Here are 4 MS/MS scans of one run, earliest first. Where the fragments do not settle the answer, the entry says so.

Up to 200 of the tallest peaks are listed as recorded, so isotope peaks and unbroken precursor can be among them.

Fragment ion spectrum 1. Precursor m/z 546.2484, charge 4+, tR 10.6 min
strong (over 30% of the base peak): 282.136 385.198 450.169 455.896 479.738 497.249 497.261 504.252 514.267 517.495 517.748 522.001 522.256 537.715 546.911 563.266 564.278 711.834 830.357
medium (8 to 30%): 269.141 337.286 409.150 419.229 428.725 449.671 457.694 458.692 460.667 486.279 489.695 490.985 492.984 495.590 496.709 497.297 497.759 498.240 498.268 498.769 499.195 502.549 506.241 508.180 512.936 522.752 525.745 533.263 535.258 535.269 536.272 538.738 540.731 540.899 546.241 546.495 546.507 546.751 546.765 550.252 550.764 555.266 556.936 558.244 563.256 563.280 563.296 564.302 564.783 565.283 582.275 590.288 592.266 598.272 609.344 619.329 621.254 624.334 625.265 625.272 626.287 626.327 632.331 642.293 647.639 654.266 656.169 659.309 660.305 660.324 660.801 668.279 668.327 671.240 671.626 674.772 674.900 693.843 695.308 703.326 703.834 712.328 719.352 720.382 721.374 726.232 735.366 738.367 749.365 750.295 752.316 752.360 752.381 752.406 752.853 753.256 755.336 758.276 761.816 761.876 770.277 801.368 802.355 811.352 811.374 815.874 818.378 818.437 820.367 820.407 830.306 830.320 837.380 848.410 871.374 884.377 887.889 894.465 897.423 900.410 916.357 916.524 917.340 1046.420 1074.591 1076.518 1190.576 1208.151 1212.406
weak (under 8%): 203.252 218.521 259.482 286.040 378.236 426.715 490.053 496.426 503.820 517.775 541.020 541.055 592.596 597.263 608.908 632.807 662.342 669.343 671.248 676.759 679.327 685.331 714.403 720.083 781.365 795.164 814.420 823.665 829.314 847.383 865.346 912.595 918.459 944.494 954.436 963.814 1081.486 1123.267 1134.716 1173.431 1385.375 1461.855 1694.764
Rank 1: DRPGHVS[Phospho]QKYSQEGNSGQK (0.35); DRPGHVSQKY[Phospho]SQEGNSGQK (0.20); DRPGHVSQKYS[Phospho]QEGNSGQK (0.05); something else (0.40)
The peaks do not settle the modification site.
Fragment ions, taking the likeliest candidate:
282.14  b(5)++
419.23  y(4)
533.26  y(5)
540.73  y(10)-NH3++
563.27  b(5)
590.29  y(6)
662.34  b(6)
668.33  y(12)-H2O++
711.83  y(13)-H3PO4++
752.32  y(13)-NH3++
830.36  y(8)-NH3
847.38  y(8)

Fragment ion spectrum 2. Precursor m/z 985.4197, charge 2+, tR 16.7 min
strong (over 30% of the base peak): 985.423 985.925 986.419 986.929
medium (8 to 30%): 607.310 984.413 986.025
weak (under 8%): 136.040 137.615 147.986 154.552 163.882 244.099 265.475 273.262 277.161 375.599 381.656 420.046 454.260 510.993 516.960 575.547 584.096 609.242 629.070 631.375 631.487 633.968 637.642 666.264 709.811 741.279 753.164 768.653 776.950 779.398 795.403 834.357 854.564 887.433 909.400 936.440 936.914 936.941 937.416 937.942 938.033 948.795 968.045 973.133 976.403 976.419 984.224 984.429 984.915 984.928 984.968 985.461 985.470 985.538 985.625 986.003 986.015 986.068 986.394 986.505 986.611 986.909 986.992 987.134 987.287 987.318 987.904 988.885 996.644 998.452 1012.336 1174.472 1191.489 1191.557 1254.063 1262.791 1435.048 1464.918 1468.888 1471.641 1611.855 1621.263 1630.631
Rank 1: SRS[Phospho]PTPQNQDGDTMVEK (0.40); S[Phospho]RSPTPQNQDGDTMVEK (0.30); SRSPT[Phospho]PQNQDGDTMVEK (0.20)
The peaks do not settle the modification site.
Organism: Homo sapiens
Fragment ions, taking the likeliest candidate:
607.31  y(5)
609.24  b(5)
834.36  b(7)
936.44  precursor-H3PO4++
936.94  precursor-H3PO4++ 13C
976.42  precursor-H2O++
985.42  precursor++
1174.47  b(10)-NH3
1191.49  b(10)

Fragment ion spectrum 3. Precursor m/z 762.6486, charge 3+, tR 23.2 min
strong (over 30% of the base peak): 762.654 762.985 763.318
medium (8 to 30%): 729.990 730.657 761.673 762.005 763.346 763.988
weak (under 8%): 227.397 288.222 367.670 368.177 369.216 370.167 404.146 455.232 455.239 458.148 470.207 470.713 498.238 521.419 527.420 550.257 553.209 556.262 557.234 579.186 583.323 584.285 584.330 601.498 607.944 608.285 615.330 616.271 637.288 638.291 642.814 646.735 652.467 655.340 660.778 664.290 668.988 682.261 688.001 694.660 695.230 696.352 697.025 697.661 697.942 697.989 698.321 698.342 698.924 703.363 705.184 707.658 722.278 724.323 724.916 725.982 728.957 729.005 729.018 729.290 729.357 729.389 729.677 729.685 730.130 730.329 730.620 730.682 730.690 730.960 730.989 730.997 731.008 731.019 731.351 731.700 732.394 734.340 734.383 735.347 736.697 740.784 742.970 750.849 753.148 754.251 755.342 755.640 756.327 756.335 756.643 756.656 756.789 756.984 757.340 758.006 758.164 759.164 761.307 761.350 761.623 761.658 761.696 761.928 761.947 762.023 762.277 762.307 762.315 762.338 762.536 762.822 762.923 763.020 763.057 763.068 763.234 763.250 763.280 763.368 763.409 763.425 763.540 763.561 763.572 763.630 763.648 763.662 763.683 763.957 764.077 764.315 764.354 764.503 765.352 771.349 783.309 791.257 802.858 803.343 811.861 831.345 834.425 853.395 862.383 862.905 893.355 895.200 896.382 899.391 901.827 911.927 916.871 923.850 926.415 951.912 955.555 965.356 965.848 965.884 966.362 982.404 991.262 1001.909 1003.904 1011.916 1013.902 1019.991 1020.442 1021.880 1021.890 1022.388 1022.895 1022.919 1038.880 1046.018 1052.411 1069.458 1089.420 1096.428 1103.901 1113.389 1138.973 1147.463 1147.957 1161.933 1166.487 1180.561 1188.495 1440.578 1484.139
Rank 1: GRTAS[Phospho]ETRS[Phospho]EGSEYEEIPK (0.35); GRT[Phospho]ASETRS[Phospho]EGSEYEEIPK (0.20); GRTAS[Phospho]ETRSEGS[Phospho]EYEEIPK (0.10); GRT[Phospho]ASETRSEGS[Phospho]EYEEIPK (0.05); something else (0.30)
The peaks do not settle the modification site.
Fragment ions, taking the likeliest candidate:
455.24  b(5)-H3PO4
470.21  b(8)++
470.71  b(8)++ 13C
553.21  b(5)
584.29  b(6)-H3PO4
615.33  y(5)
646.74  b(11)++
682.26  b(6)
729.99  precursor-H3PO4+++
730.33  precursor-H3PO4+++ 13C
756.64  precursor-H2O+++
756.98  precursor-H2O+++ 13C
762.65  precursor+++
762.99  precursor+++ 13C
783.31  b(7)
802.86  y(13)++
965.36  b(16)++
1021.89  b(17)++
1022.39  b(17)++ 13C
1022.90  b(17)++ 13C2
1180.56  y(10)

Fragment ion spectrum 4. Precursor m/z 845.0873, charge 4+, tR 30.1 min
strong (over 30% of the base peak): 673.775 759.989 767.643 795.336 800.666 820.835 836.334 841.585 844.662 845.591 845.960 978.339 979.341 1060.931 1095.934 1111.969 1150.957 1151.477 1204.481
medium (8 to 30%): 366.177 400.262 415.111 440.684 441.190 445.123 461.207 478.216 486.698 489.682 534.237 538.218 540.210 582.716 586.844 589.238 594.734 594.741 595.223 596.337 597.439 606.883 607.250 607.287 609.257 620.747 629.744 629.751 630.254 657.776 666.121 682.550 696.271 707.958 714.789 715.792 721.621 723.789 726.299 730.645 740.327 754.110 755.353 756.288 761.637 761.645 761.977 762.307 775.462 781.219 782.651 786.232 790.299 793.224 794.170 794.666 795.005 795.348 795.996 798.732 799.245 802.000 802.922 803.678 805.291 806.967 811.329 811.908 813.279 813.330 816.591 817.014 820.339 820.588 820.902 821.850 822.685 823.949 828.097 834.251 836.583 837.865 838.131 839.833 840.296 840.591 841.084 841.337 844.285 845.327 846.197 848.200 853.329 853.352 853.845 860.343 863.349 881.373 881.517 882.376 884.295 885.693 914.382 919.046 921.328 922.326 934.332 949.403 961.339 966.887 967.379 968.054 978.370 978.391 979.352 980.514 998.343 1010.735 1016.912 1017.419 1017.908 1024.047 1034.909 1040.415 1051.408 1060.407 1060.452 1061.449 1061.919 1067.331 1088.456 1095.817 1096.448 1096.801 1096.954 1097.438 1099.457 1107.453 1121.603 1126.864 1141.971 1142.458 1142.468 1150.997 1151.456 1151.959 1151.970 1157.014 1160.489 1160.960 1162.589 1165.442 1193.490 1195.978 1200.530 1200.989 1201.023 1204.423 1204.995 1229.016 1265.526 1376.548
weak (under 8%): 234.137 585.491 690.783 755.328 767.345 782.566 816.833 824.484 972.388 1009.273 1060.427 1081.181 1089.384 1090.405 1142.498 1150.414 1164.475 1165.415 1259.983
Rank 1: DLHC[Carbamidomethyl]TESQSEASTEEGHDSLSVGS[Phospho]FEEDSK (0.75); DLHC[Carbamidomethyl]TESQSEASTEEGHDSLSVGSFEEDS[Phospho]K (0.10)
The peaks do not settle the modification site.
Organism: Homo sapiens
Fragment ions, taking the likeliest candidate:
366.18  b(3)
440.68  y(8)-H3PO4++
441.19  y(8)-H3PO4++ 13C
478.22  y(4)
489.68  y(8)++
582.72  y(10)++
589.24  y(5)-H2O
607.25  y(5)
620.75  b(11)-H2O++
629.75  b(11)++
630.25  b(11)++ 13C
673.78  y(12)-H2O++
714.79  b(13)-H2O++
723.79  b(13)++
756.29  b(6)
767.64  b(21)+++
800.67  b(22)+++
820.59  precursor-H3PO4++++
820.84  precursor-H3PO4++++ 13C
840.59  precursor-H2O++++
921.33  y(7)
978.34  y(8)
979.34  y(8) 13C
1016.91  y(18)++
1017.42  y(18)++ 13C
1040.42  b(9)-H2O
1051.41  y(19)-H2O++
1060.41  y(19)++
1095.93  y(20)++
1107.45  b(20)++
1141.97  b(21)-H2O++
1142.46  b(21)-NH3++
1142.47  b(21)-H2O++ 13C
1150.96  b(21)++
1151.46  b(21)++ 13C
1151.96  b(21)++ 13C2
1229.02  b(23)++

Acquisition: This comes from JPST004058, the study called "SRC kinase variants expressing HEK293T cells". The sample is from Homo sapiens. HEK293T cells expressing GFP-fused SRC kinase domain variants were compared with GFP-only control cells. Phosphopeptides were enriched and analysed by phosphoproteomics to study the effects of the variants. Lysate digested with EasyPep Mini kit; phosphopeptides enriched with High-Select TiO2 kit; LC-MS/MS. Experimental condition: strain: HEK293T; material: cell lysate; extract: TiO2 phosphopeptide enrichment; genotype: GFP only (control). The enzyme used for digestion was trypsin.